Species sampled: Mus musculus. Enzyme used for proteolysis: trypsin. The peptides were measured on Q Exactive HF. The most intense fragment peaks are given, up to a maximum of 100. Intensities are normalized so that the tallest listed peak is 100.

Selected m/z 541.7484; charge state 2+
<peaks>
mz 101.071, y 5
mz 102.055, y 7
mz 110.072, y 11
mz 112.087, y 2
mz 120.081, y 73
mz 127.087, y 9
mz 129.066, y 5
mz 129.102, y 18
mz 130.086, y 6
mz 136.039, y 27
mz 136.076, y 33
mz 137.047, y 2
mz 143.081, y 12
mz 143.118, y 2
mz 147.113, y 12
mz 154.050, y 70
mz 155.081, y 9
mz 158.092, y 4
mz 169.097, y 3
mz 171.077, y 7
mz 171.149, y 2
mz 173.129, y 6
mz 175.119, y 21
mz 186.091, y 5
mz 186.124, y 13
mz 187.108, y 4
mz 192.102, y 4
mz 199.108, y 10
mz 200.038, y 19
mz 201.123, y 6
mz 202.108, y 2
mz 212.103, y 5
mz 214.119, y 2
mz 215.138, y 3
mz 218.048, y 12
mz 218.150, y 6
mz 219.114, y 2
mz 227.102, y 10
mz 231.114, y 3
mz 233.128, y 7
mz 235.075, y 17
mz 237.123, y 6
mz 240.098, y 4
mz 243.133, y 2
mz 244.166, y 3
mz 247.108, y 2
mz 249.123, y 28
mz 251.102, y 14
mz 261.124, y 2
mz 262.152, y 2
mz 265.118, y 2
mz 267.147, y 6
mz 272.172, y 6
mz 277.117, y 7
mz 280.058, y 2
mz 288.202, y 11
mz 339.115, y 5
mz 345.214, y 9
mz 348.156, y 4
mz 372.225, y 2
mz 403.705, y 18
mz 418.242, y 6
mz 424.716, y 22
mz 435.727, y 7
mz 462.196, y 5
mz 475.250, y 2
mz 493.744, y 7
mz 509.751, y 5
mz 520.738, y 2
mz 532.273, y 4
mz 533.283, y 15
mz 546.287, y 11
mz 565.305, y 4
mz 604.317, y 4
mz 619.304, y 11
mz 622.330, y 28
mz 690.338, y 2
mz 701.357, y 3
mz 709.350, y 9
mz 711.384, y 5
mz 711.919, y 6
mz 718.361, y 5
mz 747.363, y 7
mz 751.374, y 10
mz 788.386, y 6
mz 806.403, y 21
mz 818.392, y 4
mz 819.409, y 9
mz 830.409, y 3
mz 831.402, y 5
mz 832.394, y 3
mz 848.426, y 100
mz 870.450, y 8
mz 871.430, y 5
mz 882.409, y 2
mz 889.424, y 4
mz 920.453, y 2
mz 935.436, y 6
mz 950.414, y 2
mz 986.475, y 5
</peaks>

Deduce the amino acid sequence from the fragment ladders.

The neutral mass of the precursor (m/z 541.7484, 2+) is 1081.482 Da.

Starting from water plus a proton (19.018), the y series reads from the C-terminus:
y1 175.119: +156.101 = R
y2 262.152: +87.033 = S
y? 418.242: +156.090 = a gap that fits R, or G + V (order open)
y? 565.305: +147.063 = F
y? 622.330: +57.025 = G
y? 751.374: +129.044 = E
y? 848.426: +97.052 = P
Difference between MH+ and the last y ion: 234.06 = a gap that fits M(+15.99) + S (order open)

So far the sequence reads [234.06]PEGF[156.090]SR, with masses in place of the unread parts.

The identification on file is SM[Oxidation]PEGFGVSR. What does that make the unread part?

SM[Oxidation] weighs 234.067, for the gap of 234.06.
GV weighs 156.090, for the gap of 156.090.
Total: 1081.486 Da calculated, 1081.482 Da from the precursor.

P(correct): 0.99
Peak identities:
| m/z | ion |
|---|---|
| 175.119 | y_1 |
| 262.152 | y_2 |
| 418.242 | y_4 |
| 565.305 | y_5 |
| 622.330 | y_6 |
| 751.374 | y_7 |
| 848.426 | y_8 |
| 424.716 | y_8++ |
| 235.075 | b_2 |
| 158.092 | y_1-NH3 |
| 604.317 | y_6-H2O |
| 830.409 | y_8-H2O |
| 831.402 | y_8-NH3 |
| 171.077 | b_2-CH4SO |
| 509.751 | prec-CH4SO++ |
| 102.055 | immonium E |
| 112.087 | immonium R-NH3 |
| 120.081 | immonium F |
Looks chimeric with: FEPYSNPTK (2+, m/z 541.76): y_1 147.113, b_2 277.117, y_3 345.214, y_5 546.287, y_6 709.350, y_7 806.403